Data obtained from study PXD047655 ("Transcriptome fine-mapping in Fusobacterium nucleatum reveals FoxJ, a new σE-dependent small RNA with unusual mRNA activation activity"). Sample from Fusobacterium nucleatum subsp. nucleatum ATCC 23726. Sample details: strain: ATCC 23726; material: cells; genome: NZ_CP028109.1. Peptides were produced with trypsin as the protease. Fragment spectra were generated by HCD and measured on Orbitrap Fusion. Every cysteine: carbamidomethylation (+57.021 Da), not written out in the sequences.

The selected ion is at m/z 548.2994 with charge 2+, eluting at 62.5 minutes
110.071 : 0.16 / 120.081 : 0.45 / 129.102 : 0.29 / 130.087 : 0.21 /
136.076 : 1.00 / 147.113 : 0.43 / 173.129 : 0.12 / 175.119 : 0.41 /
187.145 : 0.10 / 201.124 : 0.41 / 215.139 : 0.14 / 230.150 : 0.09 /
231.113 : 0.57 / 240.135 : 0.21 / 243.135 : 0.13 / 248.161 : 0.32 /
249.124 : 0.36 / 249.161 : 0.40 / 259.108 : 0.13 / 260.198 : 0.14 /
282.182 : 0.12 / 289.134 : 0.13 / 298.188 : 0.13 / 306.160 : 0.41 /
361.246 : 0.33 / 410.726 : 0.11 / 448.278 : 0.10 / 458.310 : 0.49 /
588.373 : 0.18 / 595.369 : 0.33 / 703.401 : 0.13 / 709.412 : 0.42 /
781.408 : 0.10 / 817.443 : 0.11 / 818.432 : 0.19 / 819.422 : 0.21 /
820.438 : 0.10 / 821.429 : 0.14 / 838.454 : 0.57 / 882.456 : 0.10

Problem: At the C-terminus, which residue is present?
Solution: R, arginine.

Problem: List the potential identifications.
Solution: GSIENHGLIR
Match confidence: 99%

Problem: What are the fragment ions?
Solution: 838.45 = y7+ | 458.31 = y4+ | 709.41 = y6+ | 175.12 = y1+ | 595.37 = y5+ | 240.14 = b3-H2O+ | 110.07 = Imm-H | 821.43 = y7-NH3+ | 298.19 = y5++ | 410.73 = y7-H2O++ | 820.44 = y7-H2O+ | 230.15 = a3+